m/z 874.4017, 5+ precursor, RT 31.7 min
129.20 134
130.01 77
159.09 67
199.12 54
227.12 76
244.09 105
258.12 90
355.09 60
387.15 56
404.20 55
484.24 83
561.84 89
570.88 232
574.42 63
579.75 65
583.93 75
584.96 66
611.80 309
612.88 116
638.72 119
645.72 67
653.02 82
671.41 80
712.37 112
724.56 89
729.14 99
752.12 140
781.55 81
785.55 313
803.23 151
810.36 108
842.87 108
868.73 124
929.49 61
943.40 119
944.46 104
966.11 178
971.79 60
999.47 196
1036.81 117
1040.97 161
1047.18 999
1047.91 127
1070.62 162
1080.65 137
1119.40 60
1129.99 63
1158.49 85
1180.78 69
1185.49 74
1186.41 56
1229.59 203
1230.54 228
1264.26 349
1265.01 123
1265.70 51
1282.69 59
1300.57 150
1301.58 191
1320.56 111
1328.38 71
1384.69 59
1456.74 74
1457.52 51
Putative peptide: EQRGEEVDQSAPEQEQPATVSHEEEQ[Deamidated]ASTIRTSEGLEQK
Confidence: low
Not ruled out: EQRGEEVDQSAPEQEQPATVSHEEEQASTIRTSEGLEQK selected as M+1 (very low)
Marked peaks for the first candidate:
129.20 134 ?
130.01 77 ?
159.09 67 ?
199.12 54 ?
227.12 76 ?
244.09 105 ?
258.12 90 b2
355.09 60 ?
387.15 56 y3-NH3
404.20 55 y3
484.24 83 ?
561.84 89 ?
570.88 232 ?
574.42 63 y5
579.75 65 b10 2+
583.93 75 ?
584.96 66 ?
611.80 309 ?
612.88 116 ?
638.72 119 ?
645.72 67 ?
653.02 82 ?
671.41 80 ?
712.37 112 b6-NH3
724.56 89 ?
729.14 99 b6
752.12 140 ?
781.55 81 ?
785.55 313 ?
803.23 151 ?
810.36 108 b7-H2O
842.87 108 ?
868.73 124 ?
929.49 61 ?
943.40 119 b8
944.46 104 ?
966.11 178 ?
971.79 60 ?
999.47 196 ?
1036.81 117 b28 3+ or y18 2+
1040.97 161 ?
1047.18 999 ?
1047.91 127 ?
1070.62 162 ?
1080.65 137 y19 2+
1119.40 60 ?
1129.99 63 y20 2+
1158.49 85 b10
1180.78 69 y21 2+
1185.49 74 ?
1186.41 56 ?
1229.59 203 b11
1230.54 228 ?
1264.26 349 y23 2+
1265.01 123 ?
1265.70 51 b34 3+
1282.69 59 ?
1300.57 150 ?
1301.58 191 ?
1320.56 111 ?
1328.38 71 ?
1384.69 59 ?
1456.74 74 ?
1457.52 51 ?

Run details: Sample source (organism): Mus musculus. Sample conditions: strain: Swiss; material: brain synaptic membrane fraction; time: postnatal day 15; extract: co-immunoprecipitation, on-bead tryptic digest. Protein digestion was performed with trypsin. Fragmentation by HCD; spectra measured on Orbitrap Fusion. Fragments were measured at unit resolution, so match them within 0.5 m/z.